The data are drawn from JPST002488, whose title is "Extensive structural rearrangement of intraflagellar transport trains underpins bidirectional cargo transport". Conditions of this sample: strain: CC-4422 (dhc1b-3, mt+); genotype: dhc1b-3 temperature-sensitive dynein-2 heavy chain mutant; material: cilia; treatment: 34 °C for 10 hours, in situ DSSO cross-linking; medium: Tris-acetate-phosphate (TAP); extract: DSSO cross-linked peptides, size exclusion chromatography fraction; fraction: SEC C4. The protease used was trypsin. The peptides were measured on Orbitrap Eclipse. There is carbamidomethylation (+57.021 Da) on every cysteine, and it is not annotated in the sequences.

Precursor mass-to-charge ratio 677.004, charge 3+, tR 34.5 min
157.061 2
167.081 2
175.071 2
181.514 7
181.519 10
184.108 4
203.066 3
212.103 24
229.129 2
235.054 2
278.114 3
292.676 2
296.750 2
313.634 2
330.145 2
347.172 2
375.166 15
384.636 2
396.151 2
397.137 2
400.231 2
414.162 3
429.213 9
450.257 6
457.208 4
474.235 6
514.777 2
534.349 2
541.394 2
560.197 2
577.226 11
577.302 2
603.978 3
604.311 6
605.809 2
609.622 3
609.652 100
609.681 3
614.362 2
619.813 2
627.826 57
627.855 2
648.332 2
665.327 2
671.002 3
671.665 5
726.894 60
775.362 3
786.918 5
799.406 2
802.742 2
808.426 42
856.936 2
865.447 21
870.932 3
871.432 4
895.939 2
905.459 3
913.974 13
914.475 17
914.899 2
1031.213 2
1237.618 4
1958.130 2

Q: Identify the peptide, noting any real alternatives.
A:
1. SDPNYVVPEEERLTPQR [99%]

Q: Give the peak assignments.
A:
609.65,y15(3+)
726.89,y12(2+)
627.83,y10(2+)
808.43,y13(2+)
212.10,int(PN)
865.45,y14(2+)
914.48,y15(2+) 13C
375.17,int(PNY)
913.97,y15(2+)
577.23,b5
474.24,int(PNYV)
450.26,y7(2+)
184.11,int(PN-28)
1237.62,y10-17
775.36,b7
905.46,y15-17(2+)
278.11,int(NY)
671.00,p-18(3+)
414.16,b4
203.07,b2
175.07,a2
400.23,y3
614.36,y5
856.94,y14-17(2+)
396.15,b4-18
397.14,b4-17
514.78,y8(2+)
560.20,b5-17
577.30,y14(3+)